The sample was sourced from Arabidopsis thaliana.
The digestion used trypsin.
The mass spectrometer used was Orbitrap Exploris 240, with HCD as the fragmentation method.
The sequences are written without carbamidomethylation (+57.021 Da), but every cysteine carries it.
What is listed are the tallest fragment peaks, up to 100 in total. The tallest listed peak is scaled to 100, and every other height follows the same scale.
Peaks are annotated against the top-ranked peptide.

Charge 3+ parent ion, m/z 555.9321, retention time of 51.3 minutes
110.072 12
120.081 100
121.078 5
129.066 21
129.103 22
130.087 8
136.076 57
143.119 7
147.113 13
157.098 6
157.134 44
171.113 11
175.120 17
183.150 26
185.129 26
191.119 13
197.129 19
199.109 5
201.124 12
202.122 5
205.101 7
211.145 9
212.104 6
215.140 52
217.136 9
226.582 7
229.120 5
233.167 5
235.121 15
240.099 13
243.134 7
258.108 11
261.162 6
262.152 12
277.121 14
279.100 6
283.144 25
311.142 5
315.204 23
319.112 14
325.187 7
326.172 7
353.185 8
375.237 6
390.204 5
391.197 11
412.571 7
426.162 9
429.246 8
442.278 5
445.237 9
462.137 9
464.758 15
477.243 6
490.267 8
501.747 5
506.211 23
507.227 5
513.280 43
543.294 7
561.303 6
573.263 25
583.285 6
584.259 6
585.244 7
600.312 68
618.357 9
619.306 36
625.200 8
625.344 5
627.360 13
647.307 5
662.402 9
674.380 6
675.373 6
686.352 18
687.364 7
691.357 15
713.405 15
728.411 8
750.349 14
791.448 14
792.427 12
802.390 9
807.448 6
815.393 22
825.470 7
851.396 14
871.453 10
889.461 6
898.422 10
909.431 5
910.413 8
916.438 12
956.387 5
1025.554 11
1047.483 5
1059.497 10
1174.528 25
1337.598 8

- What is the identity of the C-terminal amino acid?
  Arginine (R)

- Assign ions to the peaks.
  y1: 175.12
y2: 262.15
y3: 391.20
b5: 573.26
y5: 619.31
b6: 686.35
y6: 750.35
b7: 815.39
y7: 851.40
b8-H2O: 898.42
b8: 916.44
b9: 1047.48

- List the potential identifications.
  DRVSDLETMLDESR
Estimated probability: 0.99
Alternatives: none

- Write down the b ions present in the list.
  b5, b6, b7, b8 and b9.

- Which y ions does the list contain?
  y1, y2, y3, y5, y6 and y7.